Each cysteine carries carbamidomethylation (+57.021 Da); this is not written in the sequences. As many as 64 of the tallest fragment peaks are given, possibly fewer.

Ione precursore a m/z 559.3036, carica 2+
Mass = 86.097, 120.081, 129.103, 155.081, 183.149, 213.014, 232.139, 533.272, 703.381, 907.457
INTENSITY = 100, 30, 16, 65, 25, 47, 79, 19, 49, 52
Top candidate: LPGFGLSVDGR
Confidence: fairly high
Mods: none | Calculated monoisotopic mass: 1116.5928 Da | Mass error: -0.1 ppm | Intensity explained: 87% | Order not fixed by the main ion series: L1-P2, G3-F4, G5-L6, S7-D9, G10-R11
Peak identities:
| m/z | ion |
|---|---|
| 232.139 | y2 |
| 533.272 | y5 |
| 703.381 | y7 |
| 907.457 | y9 |
| 183.149 | a2 |
| 155.081 | PG internal |
| 86.097 | immonium L/I |
| 120.081 | immonium F |

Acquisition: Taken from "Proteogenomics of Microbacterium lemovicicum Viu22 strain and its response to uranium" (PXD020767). Taxon: Microbacterium sp. LEw-1055. Sample conditions: strain: Viu22. The enzyme used for digestion was trypsin. These spectra were measured on Q Exactive HF.